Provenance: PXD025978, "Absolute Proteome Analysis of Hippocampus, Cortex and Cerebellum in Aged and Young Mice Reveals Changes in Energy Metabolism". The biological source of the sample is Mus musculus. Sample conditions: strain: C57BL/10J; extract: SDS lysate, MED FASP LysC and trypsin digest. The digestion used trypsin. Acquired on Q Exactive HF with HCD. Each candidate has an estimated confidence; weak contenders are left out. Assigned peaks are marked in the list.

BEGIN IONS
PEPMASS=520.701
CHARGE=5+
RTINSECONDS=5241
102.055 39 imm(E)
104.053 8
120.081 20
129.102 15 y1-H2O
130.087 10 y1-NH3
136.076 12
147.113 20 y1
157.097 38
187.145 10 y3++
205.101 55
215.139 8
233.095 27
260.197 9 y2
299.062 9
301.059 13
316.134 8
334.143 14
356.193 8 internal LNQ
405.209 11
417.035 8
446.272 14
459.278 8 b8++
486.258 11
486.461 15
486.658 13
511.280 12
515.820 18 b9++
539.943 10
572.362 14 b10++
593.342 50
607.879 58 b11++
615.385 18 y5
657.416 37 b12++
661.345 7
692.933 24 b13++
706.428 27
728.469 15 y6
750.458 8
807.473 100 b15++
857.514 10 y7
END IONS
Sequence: GRVTPRHILLAVANDEELNQLLK
Estimated probability: 99%
Mods: none
Monoisotopic mass: 2598.4606 Da
Protein: Core histone macro-H2A.1 (Macroh2a1, Q9QZQ8)
Position in protein: 74-96
Likely also present: TMTLFSALR/2 at m/z 520.29, with b2 233.095, b3 334.143, y4 446.272, y5 593.342, y6 706.428